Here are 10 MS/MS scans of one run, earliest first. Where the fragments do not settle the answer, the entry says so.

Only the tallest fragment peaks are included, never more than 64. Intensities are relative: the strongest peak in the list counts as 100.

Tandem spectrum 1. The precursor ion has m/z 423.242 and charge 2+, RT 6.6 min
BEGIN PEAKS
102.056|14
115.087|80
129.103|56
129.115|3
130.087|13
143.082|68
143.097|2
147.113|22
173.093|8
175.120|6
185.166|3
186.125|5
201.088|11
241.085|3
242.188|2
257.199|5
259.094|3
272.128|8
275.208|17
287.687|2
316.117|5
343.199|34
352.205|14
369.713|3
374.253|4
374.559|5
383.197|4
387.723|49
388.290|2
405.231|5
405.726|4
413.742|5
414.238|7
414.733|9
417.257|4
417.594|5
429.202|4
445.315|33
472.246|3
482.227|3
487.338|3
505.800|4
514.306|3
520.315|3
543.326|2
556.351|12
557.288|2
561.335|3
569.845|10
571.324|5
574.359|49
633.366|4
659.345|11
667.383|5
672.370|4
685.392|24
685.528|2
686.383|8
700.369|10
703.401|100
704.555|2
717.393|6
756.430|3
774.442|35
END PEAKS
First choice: AAEEGLKK (high)
Ions assigned:
  102.06 immonium E
  115.09 a2
  129.10 y1-H2O
  130.09 y1-NH3
  143.08 b2
  147.11 y1
  173.09 int(AE-CO)
  201.09 int(AE)
  241.09 int(EE-H2O)
  242.19 int(LK)
  257.20 y2-H2O
  259.09 int(EE)
  272.13 b3
  275.21 y2
  316.12 int(EEG)
  343.20 y6-H2O++
  352.21 y6++
  387.72 y7++
  388.29 y3
  414.24 prec-H2O++
  414.73 prec-NH3++
  429.20 int(EEGL)
  445.32 y4
  556.35 y5-H2O
  574.36 y5
  685.39 y6-H2O
  703.40 y6
  756.43 y7-H2O
  774.44 y7

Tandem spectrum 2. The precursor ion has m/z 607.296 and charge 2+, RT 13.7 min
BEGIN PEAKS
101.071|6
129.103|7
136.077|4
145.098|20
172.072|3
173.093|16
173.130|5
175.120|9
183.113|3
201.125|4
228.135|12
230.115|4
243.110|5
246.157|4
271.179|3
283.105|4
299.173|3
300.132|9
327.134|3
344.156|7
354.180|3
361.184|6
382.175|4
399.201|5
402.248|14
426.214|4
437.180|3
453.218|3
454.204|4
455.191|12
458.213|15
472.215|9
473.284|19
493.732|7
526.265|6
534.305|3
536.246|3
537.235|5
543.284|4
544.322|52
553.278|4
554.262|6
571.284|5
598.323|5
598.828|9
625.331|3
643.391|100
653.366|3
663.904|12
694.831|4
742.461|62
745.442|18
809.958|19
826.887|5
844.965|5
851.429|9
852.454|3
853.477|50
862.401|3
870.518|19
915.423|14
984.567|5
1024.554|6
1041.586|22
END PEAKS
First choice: AGVAPEMM(+15.99)VHR (low); or AGVAPEM(+15.99)MVHR (low)
Positional isomers that this scan does not fully resolve.
Ions assigned (first sequence):
  101.07 a2
  175.12 y1
  228.14 b3
  271.18 a4
  299.17 b4
  426.21 y7-CH4SO++
  458.21 y7++
  493.73 y8++
  625.33 y5-CH4SO
  915.42 y7

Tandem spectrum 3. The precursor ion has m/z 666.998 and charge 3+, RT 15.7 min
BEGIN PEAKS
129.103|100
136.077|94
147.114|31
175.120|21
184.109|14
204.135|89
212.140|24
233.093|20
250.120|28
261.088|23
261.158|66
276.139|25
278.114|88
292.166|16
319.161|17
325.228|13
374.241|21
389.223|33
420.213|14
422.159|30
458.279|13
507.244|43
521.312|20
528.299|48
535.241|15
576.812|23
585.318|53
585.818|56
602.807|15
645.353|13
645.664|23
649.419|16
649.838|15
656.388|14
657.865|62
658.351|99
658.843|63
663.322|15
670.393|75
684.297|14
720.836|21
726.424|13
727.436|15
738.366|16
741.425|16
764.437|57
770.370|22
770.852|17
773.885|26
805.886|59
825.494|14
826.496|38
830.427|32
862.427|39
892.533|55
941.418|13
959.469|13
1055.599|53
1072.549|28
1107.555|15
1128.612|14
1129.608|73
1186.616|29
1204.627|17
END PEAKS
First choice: M(+15.99)KIAVDAM(+15.99)GGDHAPGEIVR (high)
Ions assigned:
  175.12 y1
  212.14 b2-CH4SO
  276.14 b2
  389.22 b3
  645.66 prec-CH4SO+++
  663.32 y13++
  670.39 y6
  720.84 y14++
  738.37 y15-CH4SO++
  741.43 y7
  770.37 y15++
  773.89 y16-CH4SO++
  805.89 y16++
  830.43 y17-CH4SO++
  862.43 y17++
  1107.56 y11
Likely also present: RGSLQIAVSTDGK, 2+, precursor 666.37. Ions: y1 147.11, y2 204.14, y3 319.16, y4 420.21, y5 507.24, b7 726.42, b8 825.49, b11 1128.61

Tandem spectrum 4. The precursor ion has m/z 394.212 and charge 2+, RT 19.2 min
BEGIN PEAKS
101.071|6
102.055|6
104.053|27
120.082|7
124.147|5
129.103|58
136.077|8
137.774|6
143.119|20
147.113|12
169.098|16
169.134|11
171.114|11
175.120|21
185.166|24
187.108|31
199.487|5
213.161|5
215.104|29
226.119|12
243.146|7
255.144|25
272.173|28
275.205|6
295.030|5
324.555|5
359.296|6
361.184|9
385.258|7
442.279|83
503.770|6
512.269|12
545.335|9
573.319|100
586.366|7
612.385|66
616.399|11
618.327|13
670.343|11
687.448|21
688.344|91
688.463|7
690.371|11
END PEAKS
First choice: VDMGIPR (high)
Ions assigned:
  104.05 immonium M
  143.12 int(GI-CO)
  171.11 int(GI)
  175.12 y1
  187.11 a2
  215.10 b2
  255.14 y2-NH3
  272.17 y2
  385.26 y3
  442.28 y4
  573.32 y5
  670.34 y6-H2O
  688.34 y6

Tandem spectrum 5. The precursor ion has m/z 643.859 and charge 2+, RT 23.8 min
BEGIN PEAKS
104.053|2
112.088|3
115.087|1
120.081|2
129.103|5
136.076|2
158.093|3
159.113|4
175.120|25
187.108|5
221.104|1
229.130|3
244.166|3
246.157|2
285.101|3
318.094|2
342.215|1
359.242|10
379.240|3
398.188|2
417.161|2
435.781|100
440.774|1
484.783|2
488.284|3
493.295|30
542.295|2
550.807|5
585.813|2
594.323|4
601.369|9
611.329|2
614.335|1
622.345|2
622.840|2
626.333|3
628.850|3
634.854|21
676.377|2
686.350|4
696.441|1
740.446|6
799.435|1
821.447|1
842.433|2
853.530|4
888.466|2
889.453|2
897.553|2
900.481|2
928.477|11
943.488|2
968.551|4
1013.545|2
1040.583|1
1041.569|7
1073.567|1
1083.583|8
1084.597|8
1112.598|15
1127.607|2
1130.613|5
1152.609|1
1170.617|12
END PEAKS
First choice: VSDDLRLELAR (high)
Ions assigned:
  112.09 immonium R-NH3
  158.09 y1-NH3
  159.11 a2
  175.12 y1
  187.11 b2
  229.13 y2-NH3
  246.16 y2
  318.09 int(SDD)
  342.22 y3-NH3
  359.24 y3
  379.24 y6++
  417.16 b4
  435.78 y7++
  484.78 y8-NH3++
  488.28 y4
  493.30 y8++
  542.30 y9-NH3++
  550.81 y9++
  585.81 y10-NH3++
  594.32 y10++
  601.37 y5
  634.85 prec-H2O++
  686.35 b6
  740.45 y6-NH3
  799.44 b7
  853.53 y7-NH3
  900.48 a8
  928.48 b8
  968.55 y8-NH3
  1041.57 b9
  1083.58 y9-NH3
  1084.60 a10
  1112.60 b10
  1170.62 y10-NH3

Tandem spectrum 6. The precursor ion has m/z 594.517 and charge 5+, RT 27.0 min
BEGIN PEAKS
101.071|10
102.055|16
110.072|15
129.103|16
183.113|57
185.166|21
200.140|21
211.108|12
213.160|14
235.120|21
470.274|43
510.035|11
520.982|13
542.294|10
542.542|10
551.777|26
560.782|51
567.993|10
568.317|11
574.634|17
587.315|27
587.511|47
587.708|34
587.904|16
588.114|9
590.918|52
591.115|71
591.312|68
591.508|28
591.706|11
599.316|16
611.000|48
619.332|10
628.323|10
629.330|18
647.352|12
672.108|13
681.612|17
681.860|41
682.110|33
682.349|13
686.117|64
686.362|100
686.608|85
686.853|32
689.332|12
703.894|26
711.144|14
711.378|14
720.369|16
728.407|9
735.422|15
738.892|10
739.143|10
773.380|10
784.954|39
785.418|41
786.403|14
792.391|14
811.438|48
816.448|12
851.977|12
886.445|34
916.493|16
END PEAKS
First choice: QVGGDRVEVTRLLPAGAEPHTWEPTPR (fairly high)
Ions assigned:
  101.07 a1
  102.06 immonium E
  110.07 immonium H
  200.14 a2
  211.11 b2-NH3
  470.27 y4
  551.78 y9-H2O++
  560.78 y9++
  590.92 prec-H2O^5
  591.12 prec-NH3^5
  591.31 y16+++
  599.32 y5
  647.35 b12-NH3++
  689.33 y12++
  703.89 b13-NH3++
  773.38 y14++
  816.45 b16-NH3++
  851.98 b17-NH3++
  886.45 y7
  916.49 b18-NH3++

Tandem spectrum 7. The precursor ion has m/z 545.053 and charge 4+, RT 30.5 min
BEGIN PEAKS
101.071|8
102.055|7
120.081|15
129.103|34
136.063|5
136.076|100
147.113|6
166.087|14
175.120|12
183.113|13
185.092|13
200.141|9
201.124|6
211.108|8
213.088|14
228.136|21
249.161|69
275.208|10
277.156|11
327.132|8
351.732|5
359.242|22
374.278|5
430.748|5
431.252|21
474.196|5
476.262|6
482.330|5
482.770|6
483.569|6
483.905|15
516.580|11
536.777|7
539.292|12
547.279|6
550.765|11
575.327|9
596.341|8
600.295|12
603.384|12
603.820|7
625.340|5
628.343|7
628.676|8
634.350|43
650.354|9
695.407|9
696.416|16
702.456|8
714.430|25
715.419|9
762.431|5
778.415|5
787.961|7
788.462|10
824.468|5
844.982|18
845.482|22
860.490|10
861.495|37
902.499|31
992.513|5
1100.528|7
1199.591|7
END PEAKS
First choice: KLADFPEEVALGAKDLAPHR (low)
Ions assigned:
  102.06 immonium E
  120.08 immonium F
  175.12 y1
  482.77 y9++
  575.33 b5

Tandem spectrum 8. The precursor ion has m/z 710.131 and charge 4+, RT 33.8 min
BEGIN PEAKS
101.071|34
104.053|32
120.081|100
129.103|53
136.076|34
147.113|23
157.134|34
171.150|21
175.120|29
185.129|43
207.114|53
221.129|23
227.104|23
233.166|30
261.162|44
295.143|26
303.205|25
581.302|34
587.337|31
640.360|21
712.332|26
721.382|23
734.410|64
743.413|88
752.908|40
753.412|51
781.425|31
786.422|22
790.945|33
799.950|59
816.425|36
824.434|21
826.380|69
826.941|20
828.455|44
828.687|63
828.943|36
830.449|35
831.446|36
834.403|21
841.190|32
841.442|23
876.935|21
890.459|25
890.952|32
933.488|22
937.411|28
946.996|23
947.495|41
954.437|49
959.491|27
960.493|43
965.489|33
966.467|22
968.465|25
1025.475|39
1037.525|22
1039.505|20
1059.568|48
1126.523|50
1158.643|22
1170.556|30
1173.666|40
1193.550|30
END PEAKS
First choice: TNNKVKVELFPGGTLLTAQNMYDGVK (fairly high)
Ions assigned:
  101.07 immonium Q
  104.05 immonium M
  120.08 immonium F
  129.10 y1-H2O
  136.08 immonium Y
  147.11 y1
  303.21 y3
  587.34 b10++
  712.33 y6
  734.41 b14-H2O++
  743.41 b14++
  790.95 b15-H2O++
  799.95 b15++
  826.38 y7
  937.41 y8-NH3
  954.44 y8
  1025.48 y9
  1126.52 y10
  1173.67 b10

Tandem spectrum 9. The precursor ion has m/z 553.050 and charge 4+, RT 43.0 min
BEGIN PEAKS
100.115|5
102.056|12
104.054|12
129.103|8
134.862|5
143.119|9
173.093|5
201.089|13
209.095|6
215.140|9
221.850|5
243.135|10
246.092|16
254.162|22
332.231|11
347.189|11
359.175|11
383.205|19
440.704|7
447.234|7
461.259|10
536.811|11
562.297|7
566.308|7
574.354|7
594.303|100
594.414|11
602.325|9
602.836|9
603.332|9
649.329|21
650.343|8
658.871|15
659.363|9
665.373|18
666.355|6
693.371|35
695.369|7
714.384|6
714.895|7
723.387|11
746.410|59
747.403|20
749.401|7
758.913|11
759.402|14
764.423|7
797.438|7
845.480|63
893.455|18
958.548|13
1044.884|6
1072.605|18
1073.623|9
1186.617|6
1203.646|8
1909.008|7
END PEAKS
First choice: RPEPNVAEIMNIVGDIEGKK (high)
Ions assigned:
  102.06 immonium E
  104.05 immonium M
  129.10 y1-H2O
  173.09 int(AE-CO)
  201.09 int(AE)
  215.14 int(EI-CO)
  243.14 int(EI)
  246.09 int(MN)
  254.16 b2
  332.23 y3
  347.19 b6++
  359.18 int(IMN)
  383.21 b3
  447.23 b8++
  536.81 y10++
  566.31 a5
  574.35 y5
  594.30 b5
  602.33 y11++
  658.87 y12++
  665.37 a6
  693.37 b6
  714.38 y13-H2O++
  723.39 y13++
  746.41 y7
  758.91 y14++
  845.48 y8
  893.46 b8
  958.55 y9
  1072.61 y10
  1186.62 y11-NH3
  1203.65 y11

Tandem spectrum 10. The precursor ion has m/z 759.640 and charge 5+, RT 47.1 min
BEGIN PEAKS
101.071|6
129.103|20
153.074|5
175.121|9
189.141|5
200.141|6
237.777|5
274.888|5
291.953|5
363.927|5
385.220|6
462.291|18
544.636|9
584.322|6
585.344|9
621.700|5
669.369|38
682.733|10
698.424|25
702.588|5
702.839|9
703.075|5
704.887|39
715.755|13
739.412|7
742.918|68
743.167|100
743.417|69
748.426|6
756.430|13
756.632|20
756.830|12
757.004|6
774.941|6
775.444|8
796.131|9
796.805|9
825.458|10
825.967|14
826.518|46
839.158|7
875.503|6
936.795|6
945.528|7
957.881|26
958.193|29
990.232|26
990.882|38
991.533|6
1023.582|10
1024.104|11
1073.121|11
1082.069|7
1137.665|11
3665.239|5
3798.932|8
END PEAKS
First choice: RLDSLIKPPGSLGRLEELAVQLAGITGNPRPVVGDR (fairly high)
Ions assigned:
  101.07 immonium Q
  175.12 y1
  385.22 b3
  462.29 b8++
  584.32 y11++
  585.34 b5
  669.37 y13++
  682.73 b19+++
  698.42 b6
  704.89 y14++
  715.76 b20+++
  796.13 b22+++
  825.46 y16++
  825.97 y16++ isotope
  826.52 b7
  957.88 y28+++
  990.23 y29+++
  991.53 y9-H2O
  1023.58 b19++
  1073.12 b20++

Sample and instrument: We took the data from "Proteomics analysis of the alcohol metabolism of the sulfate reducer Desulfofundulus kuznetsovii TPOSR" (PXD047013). Sample source (organism): Desulfofundulus sp. TPOSR. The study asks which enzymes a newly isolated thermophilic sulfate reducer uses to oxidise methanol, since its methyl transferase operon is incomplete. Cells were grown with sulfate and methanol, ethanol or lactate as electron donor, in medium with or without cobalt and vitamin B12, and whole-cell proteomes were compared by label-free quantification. The sample: strain: TPOSR (DSM 110707); genome: GCF_011393055.1; material: cells; treatment: lactate (20 mM) as electron donor; time: mid-exponential phase. Enzyme: trypsin. Instrument: Orbitrap Exploris 480; fragmentation: HCD.